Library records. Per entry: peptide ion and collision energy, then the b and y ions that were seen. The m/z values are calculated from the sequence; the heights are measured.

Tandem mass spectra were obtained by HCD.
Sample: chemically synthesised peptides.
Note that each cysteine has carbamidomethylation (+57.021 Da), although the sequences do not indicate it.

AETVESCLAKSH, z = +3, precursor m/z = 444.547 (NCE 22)
156.077/300 <y1>
201.087/3300 <b2>
243.109/200 <y2>
302.135/500 <b3>
371.204/200 <y3>
401.697/700 <y7(2+)>
442.241/400 <y4>
466.219/2600 <y8(2+)>
515.753/2199 <y9(2+)>
555.325/200 <y5>
566.277/9999 <y10(2+)>
630.798/600 <y11(2+)>
802.388/300 <y7>
931.430/400 <y8>

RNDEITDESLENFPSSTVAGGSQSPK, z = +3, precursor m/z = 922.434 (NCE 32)
147.113/1000 <y1>
244.166/1899 <y2>
331.198/1000 <y3>
386.178/900 <b3>
487.215/800 <b8(2+)>
515.221/900 <b4>
530.731/700 <b9(2+)>
601.804/1100 <y13(2+)>
603.310/1300 <y6>
628.305/2800 <b5>
660.331/4299 <y7>
729.353/1400 <b6>
731.368/6401 <y8>
782.350/2400 <b13(2+)>
830.437/2700 <y9>
844.380/2700 <b7>
931.484/1899 <y10>
973.422/3100 <b8>
1018.516/1300 <y11>
1060.454/2900 <b9>
1105.548/1500 <y12>
1173.538/2199 <b10>
1190.561/600 <y23(2+)>
1202.601/9999 <y13>
1302.581/2099 <b11>
1349.670/1100 <y14>
1416.624/2400 <b12>
1563.692/2300 <b13>

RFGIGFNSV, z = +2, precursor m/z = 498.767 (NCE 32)
118.086/3999 <y1>
205.118/4899 <y2>
304.177/500 <b2>
361.198/1000 <b3>
440.227/1300 <b8(2+)>
474.282/4799 <b4>
531.304/8998 <b5>
678.372/9901 <b6>
792.415/9999 <b7>
879.447/2800 <b8>

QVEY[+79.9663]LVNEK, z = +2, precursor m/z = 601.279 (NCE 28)
147.113/5297 <y1>
228.134/2199 <b2>
276.155/2400 <y2>
390.198/9999 <y3>
487.715/4199 <y7(2+)>
489.267/3899 <y4>
602.351/5097 <y5>
845.380/4799 <y6>
974.423/7201 <y7>

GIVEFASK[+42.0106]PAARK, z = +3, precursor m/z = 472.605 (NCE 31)
147.113/200 <y1>
171.113/2500 <b2>
270.181/700 <b3>
271.674/300 <y5(2+)>
303.214/200 <y2>
356.727/600 <y6(2+)>
374.251/300 <y3>
400.243/1300 <y7(2+)>
435.761/2099 <y8(2+)>
445.288/400 <y4>
509.296/4199 <y9(2+)>
542.341/9999 <y5>
573.817/2099 <y10(2+)>
623.351/2099 <y11(2+)>
712.446/1300 <y6>
799.478/3601 <y7>
870.516/2500 <y8>
1017.584/1500 <y9>
1146.627/200 <y10>

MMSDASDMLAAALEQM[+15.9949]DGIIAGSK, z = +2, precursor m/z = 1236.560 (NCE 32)
147.113/1500 <y1>
234.145/1999 <y2>
263.088/1500 <b2>
291.166/5698 <y3>
350.120/500 <b3>
362.203/9999 <y4>
465.147/1700 <b4>
475.287/7997 <y5>
536.184/1999 <b5>
588.372/600 <y6>
623.216/600 <b6>
645.393/7299 <y7>
738.243/4499 <b7>
760.420/2500 <y8>
869.284/1600 <b8>
907.455/2199 <y9>
982.368/1000 <b9>
1053.405/1500 <b10>
1124.442/800 <b11>
1164.557/4499 <y11>
1195.479/700 <b12>
1277.641/4699 <y12>
1308.563/400 <b13>
1348.678/6498 <y13>
1419.715/5497 <y14>
1490.752/6098 <y15>
1603.836/1700 <y16>
1734.876/700 <y17>
1936.935/400 <y19>

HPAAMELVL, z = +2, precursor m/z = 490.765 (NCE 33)
132.102/3899 <y1>
231.170/1899 <y2>
235.119/3401 <b2>
306.156/400 <b3>
319.142/300 <b6(2+)>
377.193/1100 <b4>
425.218/100 <b8(2+)>
508.234/1899 <b5>
637.276/9999 <b6>
750.360/9301 <b7>
849.429/1200 <b8>